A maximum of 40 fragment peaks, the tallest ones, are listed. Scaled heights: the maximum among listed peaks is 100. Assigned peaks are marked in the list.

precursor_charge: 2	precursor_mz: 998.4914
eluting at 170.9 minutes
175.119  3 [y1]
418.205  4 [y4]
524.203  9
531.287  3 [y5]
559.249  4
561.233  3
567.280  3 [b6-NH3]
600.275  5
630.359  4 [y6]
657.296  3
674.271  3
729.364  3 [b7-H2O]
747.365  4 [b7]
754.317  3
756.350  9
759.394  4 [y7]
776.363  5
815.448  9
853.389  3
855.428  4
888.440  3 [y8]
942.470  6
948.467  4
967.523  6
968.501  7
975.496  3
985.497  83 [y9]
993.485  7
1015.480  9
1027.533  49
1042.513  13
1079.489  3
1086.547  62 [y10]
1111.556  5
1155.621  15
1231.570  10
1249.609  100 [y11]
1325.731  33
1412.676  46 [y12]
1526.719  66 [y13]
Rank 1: AVEGLNYYTPEEVIAGDR (prob. 99%)
Modifications: none
Calculated monoisotopic mass: 1994.9585 Da
Intensity explained: 63%
Cleavages seen: 11 of 17
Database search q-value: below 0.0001
Observed mass: 1994.968 Da
Residues whose order the peaks leave open: A1-L5, A15-D17

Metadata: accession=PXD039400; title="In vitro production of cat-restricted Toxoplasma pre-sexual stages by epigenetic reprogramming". Species listed for the study: Homo sapiens and Toxoplasma gondii RH. Sample conditions: strain: RH AP2XII-1 mAID / AP2XI-2 mAID; material: infected human foreskin fibroblast cells; genotype: AP2XII-1 and AP2XI-2 conditional double knockdown (auxin-inducible degron); treatment: indole-3-acetic acid (AP2 depletion); time: 48 h; medium: DMEM with 10% fetal bovine serum. Digestion protease: trypsin. The instrument used was Q Exactive HF.